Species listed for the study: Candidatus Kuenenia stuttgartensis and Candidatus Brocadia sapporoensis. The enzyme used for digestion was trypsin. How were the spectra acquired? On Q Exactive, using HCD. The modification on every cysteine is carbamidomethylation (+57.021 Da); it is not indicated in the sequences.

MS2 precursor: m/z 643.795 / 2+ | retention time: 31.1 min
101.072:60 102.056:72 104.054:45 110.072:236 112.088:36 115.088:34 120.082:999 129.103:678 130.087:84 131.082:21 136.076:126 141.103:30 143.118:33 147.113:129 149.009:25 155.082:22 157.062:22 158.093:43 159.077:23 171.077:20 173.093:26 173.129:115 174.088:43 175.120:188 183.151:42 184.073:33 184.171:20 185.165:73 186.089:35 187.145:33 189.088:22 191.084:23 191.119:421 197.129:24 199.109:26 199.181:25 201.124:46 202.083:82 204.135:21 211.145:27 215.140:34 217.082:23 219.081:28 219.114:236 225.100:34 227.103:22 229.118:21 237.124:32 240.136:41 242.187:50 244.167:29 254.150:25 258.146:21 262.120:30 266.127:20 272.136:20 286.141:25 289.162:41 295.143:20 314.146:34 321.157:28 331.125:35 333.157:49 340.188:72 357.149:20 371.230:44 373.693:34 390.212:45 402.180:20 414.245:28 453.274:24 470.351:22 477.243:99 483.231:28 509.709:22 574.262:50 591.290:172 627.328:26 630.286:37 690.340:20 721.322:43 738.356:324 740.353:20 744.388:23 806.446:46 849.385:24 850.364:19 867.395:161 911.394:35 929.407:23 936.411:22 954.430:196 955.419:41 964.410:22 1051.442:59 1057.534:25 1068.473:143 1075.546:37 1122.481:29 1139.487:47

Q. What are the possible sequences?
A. FANSEFNSTNR
Confidence: 99%

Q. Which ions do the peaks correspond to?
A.
* 102.056 = immonium E
* 112.088 = immonium R-NH3
* 120.082 = immonium F
* 158.093 = y1-NH3
* 171.077 = int ST-H2O
* 174.088 = int NS-CO
* 175.120 = y1
* 184.073 = int NS-H2O
* 186.089 = int AN
* 189.088 = int ST
* 191.119 = a2
* 202.083 = int NS
* 217.082 = int SE
* 219.114 = b2
* 262.120 = int FN
* 272.136 = y2-NH3
* 289.162 = y2
* 331.125 = int NSE
* 333.157 = b3
* 390.212 = y3
* 402.180 = b4-H2O
* 477.243 = y4
* 574.262 = y5-NH3
* 591.290 = y5
* 721.322 = y6-NH3
* 738.356 = y6
* 849.385 = y7-H2O
* 850.364 = y7-NH3
* 867.395 = y7
* 936.411 = y8-H2O
* 954.430 = y8
* 1051.442 = y9-NH3
* 1068.473 = y9
* 1122.481 = y10-NH3